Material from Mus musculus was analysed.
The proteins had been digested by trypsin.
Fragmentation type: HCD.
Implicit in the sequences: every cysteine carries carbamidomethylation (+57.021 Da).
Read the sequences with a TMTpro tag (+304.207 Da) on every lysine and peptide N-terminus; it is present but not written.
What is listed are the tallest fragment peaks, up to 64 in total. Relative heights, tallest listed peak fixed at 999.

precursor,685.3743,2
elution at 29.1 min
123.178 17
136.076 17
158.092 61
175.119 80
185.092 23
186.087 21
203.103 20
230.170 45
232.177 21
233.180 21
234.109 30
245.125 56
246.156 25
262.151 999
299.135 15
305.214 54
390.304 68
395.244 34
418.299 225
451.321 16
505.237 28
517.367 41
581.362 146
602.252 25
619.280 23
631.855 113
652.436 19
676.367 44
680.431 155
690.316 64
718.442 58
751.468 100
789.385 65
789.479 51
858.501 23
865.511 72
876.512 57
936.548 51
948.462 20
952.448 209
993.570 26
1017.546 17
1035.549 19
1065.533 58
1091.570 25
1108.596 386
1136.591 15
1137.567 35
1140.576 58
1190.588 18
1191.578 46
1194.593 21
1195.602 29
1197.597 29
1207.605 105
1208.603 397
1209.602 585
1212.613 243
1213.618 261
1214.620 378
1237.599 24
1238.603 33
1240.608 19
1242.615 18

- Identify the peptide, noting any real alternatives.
  LYVANAGDSR
How sure: near certain

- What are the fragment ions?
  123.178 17 unassigned
136.076 17 imm. Y
158.092 61 y_1-NH3
175.119 80 y_1
185.092 23 unassigned
186.087 21 internal AN
203.103 20 unassigned
230.170 45 unassigned
232.177 21 unassigned
233.180 21 unassigned
234.109 30 unassigned
245.125 56 y_2-NH3
246.156 25 unassigned
262.151 999 y_2
299.135 15 unassigned
305.214 54 whole tag
390.304 68 a_1
395.244 34 unassigned
418.299 225 b_1
451.321 16 unassigned
505.237 28 y_5
517.367 41 unassigned
581.362 146 b_2
602.252 25 y_6-NH3
619.280 23 y_6
631.855 113 unassigned
652.436 19 a_3
676.367 44 p-H2O++
680.431 155 b_3
690.316 64 y_7
718.442 58 unassigned
751.468 100 b_4
789.385 65 y_8
789.479 51 unassigned
858.501 23 unassigned
865.511 72 b_5
876.512 57 unassigned
936.548 51 b_6
948.462 20 unassigned
952.448 209 y_9
993.570 26 b_7
1017.546 17 unassigned
1035.549 19 unassigned
1065.533 58 unassigned
1091.570 25 b_8-NH3
1108.596 386 b_8
1136.591 15 unassigned
1137.567 35 unassigned
1140.576 58 unassigned
1190.588 18 unassigned
1191.578 46 unassigned
1194.593 21 unassigned
1195.602 29 unassigned
1197.597 29 unassigned
1207.605 105 unassigned
1208.603 397 unassigned
1209.602 585 unassigned
1212.613 243 unassigned
1213.618 261 unassigned
1214.620 378 unassigned
1237.599 24 unassigned
1238.603 33 unassigned
1240.608 19 unassigned
1242.615 18 unassigned

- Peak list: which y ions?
  y1, y2, y5, y6, y7, y8 and y9.